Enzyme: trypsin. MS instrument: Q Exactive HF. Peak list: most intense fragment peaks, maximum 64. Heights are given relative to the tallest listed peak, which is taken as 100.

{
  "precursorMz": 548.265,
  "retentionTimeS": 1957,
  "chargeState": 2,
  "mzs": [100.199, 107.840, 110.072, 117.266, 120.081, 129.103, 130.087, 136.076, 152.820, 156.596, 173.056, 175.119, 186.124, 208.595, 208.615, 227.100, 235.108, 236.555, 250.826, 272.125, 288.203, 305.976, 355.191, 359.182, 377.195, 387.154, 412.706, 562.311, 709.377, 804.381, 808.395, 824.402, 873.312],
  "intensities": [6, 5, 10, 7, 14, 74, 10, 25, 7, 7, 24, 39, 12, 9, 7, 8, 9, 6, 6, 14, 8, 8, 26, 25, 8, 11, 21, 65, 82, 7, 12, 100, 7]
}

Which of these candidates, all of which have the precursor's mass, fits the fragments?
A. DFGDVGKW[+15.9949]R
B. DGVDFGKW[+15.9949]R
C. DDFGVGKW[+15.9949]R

Choice B, DGVDFGKW[+15.9949]R. Per candidate, the matched b and y ions number 3 for A, 10 for B and 3 for C.

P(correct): 90%
Fragment assignments:
120.081: immonium F
173.056: b2
175.119: y1
186.124: int. GK
272.125: b3
355.191: y5++
359.182: y2-H2O
377.195: y2
387.154: b4
412.706: y6++
562.311: y4
709.377: y5
824.402: y6